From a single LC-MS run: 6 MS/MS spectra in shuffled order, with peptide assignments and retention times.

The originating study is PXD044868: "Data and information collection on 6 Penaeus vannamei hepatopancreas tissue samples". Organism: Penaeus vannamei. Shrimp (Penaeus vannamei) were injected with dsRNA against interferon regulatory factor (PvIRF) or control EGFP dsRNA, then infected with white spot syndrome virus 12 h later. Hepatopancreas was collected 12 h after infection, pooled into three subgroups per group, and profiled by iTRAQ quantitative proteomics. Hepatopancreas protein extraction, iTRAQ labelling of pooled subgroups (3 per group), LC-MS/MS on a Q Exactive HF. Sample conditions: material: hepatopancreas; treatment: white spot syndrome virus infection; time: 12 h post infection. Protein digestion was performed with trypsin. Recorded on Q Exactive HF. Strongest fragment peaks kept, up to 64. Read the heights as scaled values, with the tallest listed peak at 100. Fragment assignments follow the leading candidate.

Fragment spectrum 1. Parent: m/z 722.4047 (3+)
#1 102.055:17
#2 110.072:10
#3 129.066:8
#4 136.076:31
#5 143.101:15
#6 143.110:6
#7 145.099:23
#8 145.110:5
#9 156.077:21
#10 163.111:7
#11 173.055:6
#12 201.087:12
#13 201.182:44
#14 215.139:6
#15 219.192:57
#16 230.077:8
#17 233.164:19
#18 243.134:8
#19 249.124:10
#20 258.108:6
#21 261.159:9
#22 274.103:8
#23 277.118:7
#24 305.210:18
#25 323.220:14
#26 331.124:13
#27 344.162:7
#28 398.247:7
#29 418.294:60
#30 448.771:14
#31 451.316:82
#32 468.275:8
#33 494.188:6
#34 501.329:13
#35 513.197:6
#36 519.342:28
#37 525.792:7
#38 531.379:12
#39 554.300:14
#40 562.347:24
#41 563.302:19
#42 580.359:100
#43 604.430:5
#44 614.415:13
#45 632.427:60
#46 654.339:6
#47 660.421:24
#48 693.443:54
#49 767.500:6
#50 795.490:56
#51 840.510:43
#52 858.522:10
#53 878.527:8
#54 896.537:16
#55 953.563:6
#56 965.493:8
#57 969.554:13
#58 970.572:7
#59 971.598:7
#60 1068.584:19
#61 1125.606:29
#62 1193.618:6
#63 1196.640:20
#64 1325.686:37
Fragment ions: 451.316 [y(1)]; 580.359 [y(2)]; 693.443 [y(3)]; 840.510 [y(4)]; 969.554 [y(5)]; 418.294 [b(1)]; 519.342 [b(2)]; 632.427 [b(3)]; 795.490 [b(4)]; 896.537 [b(5)]; 953.563 [b(6)]; 1068.584 [b(7)]; 1125.606 [b(8)]; 1196.640 [b(9)]; 1325.686 [b(10)]; 562.347 [y(2)-H2O]; 501.329 [b(2)-H2O]; 614.415 [b(3)-H2O]; 878.527 [b(5)-H2O]; 604.430 [a(3)]; 767.500 [a(4)]; 129.066 [int GA]; 173.055 [int GD]; 201.087 [int AE]; 215.139 [int TL]; 230.077 [int GDG]; 233.164 [int FL-CO]; 243.134 [int LE]; 249.124 [int EF-CO]; 258.108 [int GAE]; 261.159 [int FL]; 274.103 [int TGD]; 277.118 [int EF]; 331.124 [int TGDG]; 102.055 [E immonium]; 136.076 [Y immonium]; 305.210 [tag ion]
Candidate: [iTRAQ8plex]-LTLYTGDGAEFLEK[iTRAQ8plex] 0.99
Eluted at 51.1 min

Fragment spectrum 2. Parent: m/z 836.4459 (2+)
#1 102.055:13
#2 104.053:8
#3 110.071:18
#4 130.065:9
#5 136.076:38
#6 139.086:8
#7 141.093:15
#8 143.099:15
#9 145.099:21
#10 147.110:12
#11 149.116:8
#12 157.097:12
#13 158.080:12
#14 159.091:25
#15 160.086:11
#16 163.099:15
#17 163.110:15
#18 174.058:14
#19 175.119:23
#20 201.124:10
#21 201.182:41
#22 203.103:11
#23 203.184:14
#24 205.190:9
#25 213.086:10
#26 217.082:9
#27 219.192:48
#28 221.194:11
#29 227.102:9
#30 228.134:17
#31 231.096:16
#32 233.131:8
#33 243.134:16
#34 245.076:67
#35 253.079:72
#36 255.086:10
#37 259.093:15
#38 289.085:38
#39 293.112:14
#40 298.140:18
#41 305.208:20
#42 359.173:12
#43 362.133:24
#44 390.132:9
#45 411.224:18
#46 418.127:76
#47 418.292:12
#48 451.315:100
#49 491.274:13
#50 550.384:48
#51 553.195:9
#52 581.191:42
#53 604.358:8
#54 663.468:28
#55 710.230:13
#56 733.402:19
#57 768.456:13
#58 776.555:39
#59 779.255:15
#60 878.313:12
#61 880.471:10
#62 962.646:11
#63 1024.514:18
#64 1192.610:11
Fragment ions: 451.315 [y(1)]; 550.384 [y(2)]; 663.468 [y(3)]; 776.555 [y(4)]; 962.646 [y(6)]; 174.058 [b(1)]; 289.085 [b(2)]; 418.127 [b(3)]; 581.191 [b(4)]; 710.230 [b(5)]; 779.255 [b(6)-H2O]; 878.313 [b(7)-H2O]; 390.132 [a(3)]; 553.195 [a(4)]; 102.055 [E immonium]; 104.053 [M immonium]; 136.076 [Y immonium]
Candidate: [Acetyl]-MDEYESVLLVK[iTRAQ8plex] 0.99
Eluted at 54.5 min

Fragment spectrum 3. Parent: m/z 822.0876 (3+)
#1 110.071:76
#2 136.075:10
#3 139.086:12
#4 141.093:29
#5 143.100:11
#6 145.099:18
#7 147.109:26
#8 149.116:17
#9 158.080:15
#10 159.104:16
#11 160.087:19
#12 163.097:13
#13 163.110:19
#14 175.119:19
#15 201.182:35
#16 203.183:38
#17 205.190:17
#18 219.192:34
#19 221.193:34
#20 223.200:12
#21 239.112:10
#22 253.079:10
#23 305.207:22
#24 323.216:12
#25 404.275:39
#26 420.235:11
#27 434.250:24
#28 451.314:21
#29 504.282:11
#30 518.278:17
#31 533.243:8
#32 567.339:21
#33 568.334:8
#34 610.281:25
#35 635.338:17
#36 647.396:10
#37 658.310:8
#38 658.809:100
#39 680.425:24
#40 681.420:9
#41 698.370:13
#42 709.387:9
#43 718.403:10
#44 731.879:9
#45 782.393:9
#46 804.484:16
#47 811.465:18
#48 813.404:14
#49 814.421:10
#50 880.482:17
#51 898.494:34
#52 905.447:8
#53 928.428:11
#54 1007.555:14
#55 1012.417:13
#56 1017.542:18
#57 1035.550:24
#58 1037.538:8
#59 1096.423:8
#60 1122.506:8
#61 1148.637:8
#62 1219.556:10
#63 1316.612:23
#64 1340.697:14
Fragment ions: 451.314 [y(1)]; 698.370 [y(3)]; 813.404 [y(4)]; 928.428 [y(5)]; 533.243 [y(6)++]; 1122.506 [y(7)]; 1219.556 [y(8)]; 610.281 [y(8)++]; 1316.612 [y(9)]; 658.809 [y(9)++]; 404.275 [b(1)]; 567.339 [b(2)]; 680.425 [b(3)]; 811.465 [b(4)]; 898.494 [b(5)]; 1035.550 [b(6)]; 518.278 [b(6)++]; 1148.637 [b(7)]; 880.482 [b(5)-H2O]; 1017.542 [b(6)-H2O]; 1007.555 [a(6)]; 110.071 [H immonium]; 136.075 [Y immonium]
Candidate: [iTRAQ8plex]-VYIMSHIPPGHDDC[Carbamidomethyl]SK[iTRAQ8plex] 0.99
Eluted at 36.5 min

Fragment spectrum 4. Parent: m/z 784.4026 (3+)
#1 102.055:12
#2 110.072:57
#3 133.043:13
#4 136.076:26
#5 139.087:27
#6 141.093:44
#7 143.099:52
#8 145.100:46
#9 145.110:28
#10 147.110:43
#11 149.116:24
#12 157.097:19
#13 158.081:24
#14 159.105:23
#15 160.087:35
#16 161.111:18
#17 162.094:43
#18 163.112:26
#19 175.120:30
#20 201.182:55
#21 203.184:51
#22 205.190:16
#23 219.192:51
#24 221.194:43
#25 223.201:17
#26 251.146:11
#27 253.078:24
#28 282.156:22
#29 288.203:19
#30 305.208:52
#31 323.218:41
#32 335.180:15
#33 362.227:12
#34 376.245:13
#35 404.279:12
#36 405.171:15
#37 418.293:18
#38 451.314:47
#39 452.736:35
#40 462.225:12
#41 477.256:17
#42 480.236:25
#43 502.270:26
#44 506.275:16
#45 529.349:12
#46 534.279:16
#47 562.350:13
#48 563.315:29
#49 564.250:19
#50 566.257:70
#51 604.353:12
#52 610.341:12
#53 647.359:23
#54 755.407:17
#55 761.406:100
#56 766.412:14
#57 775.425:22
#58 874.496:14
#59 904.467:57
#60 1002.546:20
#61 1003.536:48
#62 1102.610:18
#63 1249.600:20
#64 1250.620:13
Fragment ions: 175.120 [y(1)]; 563.315 [y(5)]; 282.156 [y(5)++]; 761.406 [y(7)]; 874.496 [y(8)]; 1002.546 [y(10)]; 1249.600 [y(12)]; 362.227 [b(1)]; 477.256 [b(2)]; 534.279 [b(3)]; 647.359 [b(4)]; 775.425 [b(5)]; 904.467 [b(6)]; 1003.536 [b(7)]; 1102.610 [b(8)]; 102.055 [E immonium]; 110.072 [H immonium]; 133.043 [C(cam) immonium]
Candidate: [iTRAQ8plex]-GDGLQEVVSC[Carbamidomethyl]GALPTPPHGR 0.99
Eluted at 39.6 min

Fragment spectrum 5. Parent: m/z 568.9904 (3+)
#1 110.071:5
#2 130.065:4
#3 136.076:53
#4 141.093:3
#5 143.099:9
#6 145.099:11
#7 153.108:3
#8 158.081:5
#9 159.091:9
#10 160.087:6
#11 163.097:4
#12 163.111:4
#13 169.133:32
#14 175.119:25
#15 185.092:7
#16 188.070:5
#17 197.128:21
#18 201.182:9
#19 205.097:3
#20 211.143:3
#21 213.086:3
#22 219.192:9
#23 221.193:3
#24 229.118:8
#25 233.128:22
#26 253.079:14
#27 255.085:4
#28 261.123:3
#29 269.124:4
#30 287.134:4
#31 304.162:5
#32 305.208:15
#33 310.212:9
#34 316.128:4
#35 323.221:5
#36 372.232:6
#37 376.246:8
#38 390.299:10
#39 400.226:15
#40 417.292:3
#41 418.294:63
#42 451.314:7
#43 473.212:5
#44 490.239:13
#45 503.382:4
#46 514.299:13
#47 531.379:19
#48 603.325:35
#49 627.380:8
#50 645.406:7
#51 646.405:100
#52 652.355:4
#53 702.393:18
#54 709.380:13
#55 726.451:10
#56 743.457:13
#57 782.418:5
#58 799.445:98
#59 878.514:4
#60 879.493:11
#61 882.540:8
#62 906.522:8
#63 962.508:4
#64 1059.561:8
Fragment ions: 175.119 [y(1)]; 304.162 [y(2)]; 490.239 [y(3)]; 603.325 [y(4)]; 702.393 [y(5)]; 799.445 [y(6)]; 400.226 [y(6)++]; 962.508 [y(7)]; 1059.561 [y(8)]; 418.294 [b(1)]; 531.379 [b(2)]; 646.405 [b(3)]; 743.457 [b(4)]; 906.522 [b(5)]; 287.134 [y(2)-NH3]; 473.212 [y(3)-NH3]; 782.418 [y(6)-NH3]; 390.299 [a(1)]; 503.382 [a(2)]; 169.133 [int PV-CO]; 185.092 [int DP-CO]; 197.128 [int PV]; 213.086 [int DP]; 229.118 [int ID]; 233.128 [int PY-CO]; 261.123 [int PY]; 310.212 [int PVL]; 316.128 [int WE]; 136.076 [Y immonium]; 159.091 [W immonium]
Candidate: [iTRAQ8plex]-LIDPYPVLWER 0.99
Eluted at 54.6 min

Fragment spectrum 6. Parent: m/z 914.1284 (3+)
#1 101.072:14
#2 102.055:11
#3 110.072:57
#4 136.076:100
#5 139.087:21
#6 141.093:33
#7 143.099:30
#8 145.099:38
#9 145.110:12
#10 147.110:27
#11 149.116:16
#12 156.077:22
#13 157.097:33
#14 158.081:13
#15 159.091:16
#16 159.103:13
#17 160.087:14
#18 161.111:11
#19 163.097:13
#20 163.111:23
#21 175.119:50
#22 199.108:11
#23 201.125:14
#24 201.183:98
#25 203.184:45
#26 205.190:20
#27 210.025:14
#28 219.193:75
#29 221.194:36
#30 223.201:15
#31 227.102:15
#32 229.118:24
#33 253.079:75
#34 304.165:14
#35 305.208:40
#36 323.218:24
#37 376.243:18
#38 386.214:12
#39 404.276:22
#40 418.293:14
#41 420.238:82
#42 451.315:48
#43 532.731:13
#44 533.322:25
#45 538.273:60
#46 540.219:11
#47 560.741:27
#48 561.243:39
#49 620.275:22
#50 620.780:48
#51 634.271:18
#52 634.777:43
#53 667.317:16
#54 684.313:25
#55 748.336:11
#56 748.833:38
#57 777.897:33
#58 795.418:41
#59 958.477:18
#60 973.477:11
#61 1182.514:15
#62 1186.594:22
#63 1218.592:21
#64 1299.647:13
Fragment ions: 175.119 [y(1)]; 304.165 [y(2)]; 538.273 [y(4)]; 667.317 [y(5)]; 777.897 [y(9)++]; 973.477 [y(12)++]; 420.238 [b(1)]; 533.322 [b(2)]; 795.418 [b(4)]; 958.477 [b(5)]; 1186.594 [b(7)]; 102.055 [E immonium]; 110.072 [H immonium]; 136.076 [Y immonium]
Candidate: [iTRAQ8plex]-DIFDYIDYEYK[iTRAQ8plex]EPHER 0.99
Eluted at 48.4 min